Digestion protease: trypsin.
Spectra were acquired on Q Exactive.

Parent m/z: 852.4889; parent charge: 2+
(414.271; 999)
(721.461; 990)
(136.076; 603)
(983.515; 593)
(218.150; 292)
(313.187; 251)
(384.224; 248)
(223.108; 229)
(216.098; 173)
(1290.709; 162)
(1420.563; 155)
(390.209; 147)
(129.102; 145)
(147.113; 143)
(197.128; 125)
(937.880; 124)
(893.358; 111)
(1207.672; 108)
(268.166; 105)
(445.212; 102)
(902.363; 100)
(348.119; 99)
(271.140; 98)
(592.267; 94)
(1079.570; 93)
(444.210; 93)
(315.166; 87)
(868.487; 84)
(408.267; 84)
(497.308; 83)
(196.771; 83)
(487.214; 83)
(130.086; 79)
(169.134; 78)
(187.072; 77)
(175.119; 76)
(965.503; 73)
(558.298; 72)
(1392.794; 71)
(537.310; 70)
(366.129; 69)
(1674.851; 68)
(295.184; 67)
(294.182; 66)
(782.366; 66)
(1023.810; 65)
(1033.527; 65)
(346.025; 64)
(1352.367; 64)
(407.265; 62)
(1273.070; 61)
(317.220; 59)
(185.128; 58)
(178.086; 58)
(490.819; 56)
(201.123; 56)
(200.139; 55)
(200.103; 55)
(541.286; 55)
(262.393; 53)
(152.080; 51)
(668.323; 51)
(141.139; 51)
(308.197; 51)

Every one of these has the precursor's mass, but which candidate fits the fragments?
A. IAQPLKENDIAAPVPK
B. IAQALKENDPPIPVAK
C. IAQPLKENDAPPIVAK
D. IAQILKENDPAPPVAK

B, IAQALKENDPPIPVAK.

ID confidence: confident
Ions assigned: 129.102 y1-H2O+, 130.086 y1-NH3+, 147.113 y1+, 169.134 int(PV-CO), 185.128 b2+, 197.128 int(PV), 200.103 int(AQ), 200.139 y2-H2O+, 201.123 y2-NH3+, 218.150 y2+, 268.166 int(PVA), 271.140 int(AQA), 308.197 int(PPI), 313.187 b3+, 317.220 y3+, 384.224 b4+, 407.265 int(PIPV), 414.271 y4+, 487.214 int(KEND), 497.308 b5+, 721.461 y7+, 868.487 b8+, 965.503 b9-H2O+, 983.515 b9+, 1079.570 y10+, 1207.672 y11+, 1290.709 b12+
Likely co-fragmented peptide: YSDAEIASSAHGGYSYGEDSDSGAR/3 at m/z 851.35, with 175.119 y1+, 366.129 b3+, 390.209 y4+, 592.267 y6+, 893.358 y9+, 1420.563 y14+